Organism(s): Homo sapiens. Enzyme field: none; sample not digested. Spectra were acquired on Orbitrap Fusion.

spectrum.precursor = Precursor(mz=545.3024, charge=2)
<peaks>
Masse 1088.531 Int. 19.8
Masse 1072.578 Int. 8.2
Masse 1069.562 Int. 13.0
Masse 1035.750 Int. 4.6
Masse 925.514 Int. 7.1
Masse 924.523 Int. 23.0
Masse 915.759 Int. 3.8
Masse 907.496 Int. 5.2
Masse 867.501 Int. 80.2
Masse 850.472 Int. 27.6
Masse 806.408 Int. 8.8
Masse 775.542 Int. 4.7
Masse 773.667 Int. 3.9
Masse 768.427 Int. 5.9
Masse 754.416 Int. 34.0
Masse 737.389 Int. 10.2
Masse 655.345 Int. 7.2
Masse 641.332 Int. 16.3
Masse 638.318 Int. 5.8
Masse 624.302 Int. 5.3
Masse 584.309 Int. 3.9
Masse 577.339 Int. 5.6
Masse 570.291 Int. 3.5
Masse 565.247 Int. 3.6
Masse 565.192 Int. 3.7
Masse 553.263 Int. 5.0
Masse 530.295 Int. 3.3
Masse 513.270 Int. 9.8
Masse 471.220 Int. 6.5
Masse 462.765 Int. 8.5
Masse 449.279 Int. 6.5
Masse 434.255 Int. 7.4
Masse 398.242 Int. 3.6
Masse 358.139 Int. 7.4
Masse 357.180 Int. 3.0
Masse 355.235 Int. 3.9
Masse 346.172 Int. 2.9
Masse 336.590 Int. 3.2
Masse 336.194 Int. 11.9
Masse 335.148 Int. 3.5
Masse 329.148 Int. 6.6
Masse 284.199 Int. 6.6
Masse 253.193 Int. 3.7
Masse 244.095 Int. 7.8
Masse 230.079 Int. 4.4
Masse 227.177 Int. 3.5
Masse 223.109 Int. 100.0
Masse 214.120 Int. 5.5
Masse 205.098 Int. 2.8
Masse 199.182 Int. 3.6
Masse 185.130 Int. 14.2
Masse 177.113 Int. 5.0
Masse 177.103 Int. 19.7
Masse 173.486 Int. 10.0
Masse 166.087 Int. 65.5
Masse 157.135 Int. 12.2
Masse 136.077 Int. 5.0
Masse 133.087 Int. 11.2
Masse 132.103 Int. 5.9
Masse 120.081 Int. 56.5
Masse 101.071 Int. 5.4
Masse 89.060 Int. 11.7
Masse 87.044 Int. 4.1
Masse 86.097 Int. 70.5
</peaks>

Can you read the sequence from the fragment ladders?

The precursor ion at m/z 545.3024 carries charge 2+, so its neutral mass is 1088.590 Da.

y ions in order from the C-terminus, measured from water plus a proton (19.018):
y1 166.087: +147.069 = F
y2 223.109: +57.022 = G
y3 336.194: +113.085 = L/I
y4 449.279: +113.085 = L/I
y5 577.339: +128.060 = Q
y7 806.408: +229.069 = a gap that could be D + N
Going from the last y ion to the whole peptide (MH+): 283.19 = an unassigned stretch

Series: b; read from: N-terminus; start: a proton (1.007):
b2 185.130: +184.123 = a gap that could be A + L/I
b3 284.199: +99.069 = V
b4 398.242: +114.043 = N
b5 513.270: +115.028 = D
b6 641.332: +128.062 = Q
b7 754.416: +113.084 = L/I
b8 867.501: +113.085 = L/I
b9 924.523: +57.022 = G
End of the b ladder to MH+ - H2O: 147.06 = F

Result: {184.123}VNDQLLGF, incomplete where a mass is shown. Mass does not tell L from I, so L stands for either.

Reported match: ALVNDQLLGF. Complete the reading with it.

184.123 = AL (calculated 184.121)
Whole peptide: calculated 1088.587 Da, measured 1088.590.

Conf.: 99%
Fragment annotation:
86.097  imm. L/I
101.071  imm. Q
120.081  imm. F
157.135  a(2)+
166.087  y(1)+
185.130  b(2)+
199.182  int. LL-CO
205.098  y(2)-H2O+
214.120  int. VN
223.109  y(2)+
227.177  int. LL
230.079  int. ND
244.095  int. DQ
284.199  b(3)+
329.148  int. VND
336.194  y(3)+
355.235  int. QLL
357.180  int. DQL
358.139  int. NDQ
398.242  b(4)+
449.279  y(4)+
471.220  int. NDQL
513.270  b(5)+
577.339  y(5)+
624.302  b(6)-NH3+
641.332  b(6)+
737.389  b(7)-NH3+
754.416  b(7)+
806.408  y(7)+
850.472  b(8)-NH3+
867.501  b(8)+
907.496  b(9)-NH3+
924.523  b(9)+